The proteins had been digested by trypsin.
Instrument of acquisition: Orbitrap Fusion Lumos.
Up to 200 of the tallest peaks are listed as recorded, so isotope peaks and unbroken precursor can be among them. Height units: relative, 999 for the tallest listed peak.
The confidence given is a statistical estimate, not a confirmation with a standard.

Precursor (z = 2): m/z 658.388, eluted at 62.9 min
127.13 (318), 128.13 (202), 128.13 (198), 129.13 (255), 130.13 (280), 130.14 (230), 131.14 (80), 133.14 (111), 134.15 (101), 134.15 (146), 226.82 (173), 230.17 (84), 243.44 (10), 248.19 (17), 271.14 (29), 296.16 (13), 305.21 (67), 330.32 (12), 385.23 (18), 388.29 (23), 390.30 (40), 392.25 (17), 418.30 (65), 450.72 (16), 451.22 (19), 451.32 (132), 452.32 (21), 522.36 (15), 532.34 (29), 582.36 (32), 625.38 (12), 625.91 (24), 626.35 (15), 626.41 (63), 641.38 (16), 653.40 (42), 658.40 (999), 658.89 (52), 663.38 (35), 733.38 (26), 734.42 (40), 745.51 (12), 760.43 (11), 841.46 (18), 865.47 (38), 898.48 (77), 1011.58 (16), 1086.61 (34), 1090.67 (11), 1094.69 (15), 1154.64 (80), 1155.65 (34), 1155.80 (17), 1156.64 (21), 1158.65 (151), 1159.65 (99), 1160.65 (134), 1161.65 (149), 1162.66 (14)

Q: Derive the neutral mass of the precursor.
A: The value is 1314.761 Da, the product of (m/z − 1.00728) and 2.

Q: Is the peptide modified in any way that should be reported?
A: Yes; a TMTpro tag on the N-terminus and a TMTpro tag on K7.

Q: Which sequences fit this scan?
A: [TMTpro]-LGGMAMK[TMTpro]
Probability correct: 99%

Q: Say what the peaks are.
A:
ion	m/z
reporter ion	127.13
reporter ion	130.13
reporter ion	129.13
reporter ion	130.14
reporter ion	128.13
reporter ion	128.13
reporter ion	134.15
y1	451.32
reporter ion	133.14
reporter ion	134.15
reporter ion	131.14
y6	898.48
tag ion	305.21
b1	418.30
y3	653.40
b5	734.42
a1	390.30
b6	865.47
b4	663.38
y2	582.36
b3	532.34
y1 isotope	452.32
y5	841.46

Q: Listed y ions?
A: y1, y2, y3, y5 and y6.

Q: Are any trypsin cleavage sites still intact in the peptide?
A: No site was missed.

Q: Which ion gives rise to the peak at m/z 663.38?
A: The peak at m/z 663.38 belongs to b4, i.e. the first 4 residues (LGGM), charge 1+.